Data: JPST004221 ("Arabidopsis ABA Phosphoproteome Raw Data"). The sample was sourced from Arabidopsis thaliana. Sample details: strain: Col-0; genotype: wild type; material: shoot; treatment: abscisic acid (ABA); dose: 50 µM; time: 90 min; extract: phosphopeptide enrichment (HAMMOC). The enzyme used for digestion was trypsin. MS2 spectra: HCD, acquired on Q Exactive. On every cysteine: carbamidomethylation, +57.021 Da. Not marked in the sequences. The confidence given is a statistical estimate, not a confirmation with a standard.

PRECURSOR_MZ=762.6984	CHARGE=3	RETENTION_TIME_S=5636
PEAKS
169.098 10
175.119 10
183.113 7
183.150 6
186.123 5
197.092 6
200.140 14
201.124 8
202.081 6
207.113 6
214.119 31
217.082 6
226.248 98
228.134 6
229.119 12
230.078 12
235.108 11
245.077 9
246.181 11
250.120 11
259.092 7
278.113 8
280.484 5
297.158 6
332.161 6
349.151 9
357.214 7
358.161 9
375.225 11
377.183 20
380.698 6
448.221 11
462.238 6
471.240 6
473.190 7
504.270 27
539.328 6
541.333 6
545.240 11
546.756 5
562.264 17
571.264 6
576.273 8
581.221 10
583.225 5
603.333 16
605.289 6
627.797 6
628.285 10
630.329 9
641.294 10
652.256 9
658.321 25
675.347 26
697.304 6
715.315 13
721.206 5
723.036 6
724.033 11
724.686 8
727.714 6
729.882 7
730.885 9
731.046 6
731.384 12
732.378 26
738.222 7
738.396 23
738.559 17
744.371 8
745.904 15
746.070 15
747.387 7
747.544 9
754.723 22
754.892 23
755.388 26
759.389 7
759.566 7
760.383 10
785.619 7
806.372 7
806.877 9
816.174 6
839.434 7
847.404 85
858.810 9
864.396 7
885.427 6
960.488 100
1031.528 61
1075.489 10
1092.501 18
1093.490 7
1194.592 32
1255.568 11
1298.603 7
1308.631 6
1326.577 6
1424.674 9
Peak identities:
| m/z | ion |
|---|---|
| 960.488 | y8+ |
| 847.404 | y7+ |
| 1031.528 | y9+ |
| 1194.592 | y10+ |
| 214.119 | b2+ |
| 504.270 | y4+ |
| 732.378 | y6+ |
| 675.347 | b6+ |
| 658.321 | b6-NH3+ |
| 377.183 | b3+ |
| 1092.501 | b10+ |
| 562.264 | b5+ |
| 603.333 | y5+ |
| 200.140 | NI-CO internal |
| 230.078 | N(+0.98)N internal |
| 229.119 | LD internal |
| 246.181 | y2+ |
| 448.221 | b4+ |
| 545.240 | b5-NH3+ |
| 235.108 | YA internal |
| 1255.568 | b11+ |
| 375.225 | y3+ |
| 250.120 | NY-CO internal |
| 245.077 | DE internal |
| 806.877 | y14++ isotope |
| 358.161 | LDE internal |
| 349.151 | NYA internal |
| 201.124 | IS internal |
| 278.113 | NY internal |
| 744.371 | b7-H2O+ |
| 473.190 | DEVE internal |
| 259.092 | EE internal |
| 806.372 | y14++ |
| 183.113 | IS-H2O internal |
| 357.214 | y3-H2O+ |
| 1308.631 | y11+ |
| 228.134 | NI internal |
| 462.238 | YANI internal |
| 217.082 | TN(+0.98) internal |
| 207.113 | YA-CO internal |
| 197.092 | b2-NH3+ |
| 202.081 | N(+0.98)N-CO internal |
| 186.123 | a2+ |
Rank 1: VNYANISTN(+0.98)NYALDEVEEVK
Confidence: 75%
Alternative assignments: VNYANISTNN(+0.98)YALDEVEEVK, probability 15%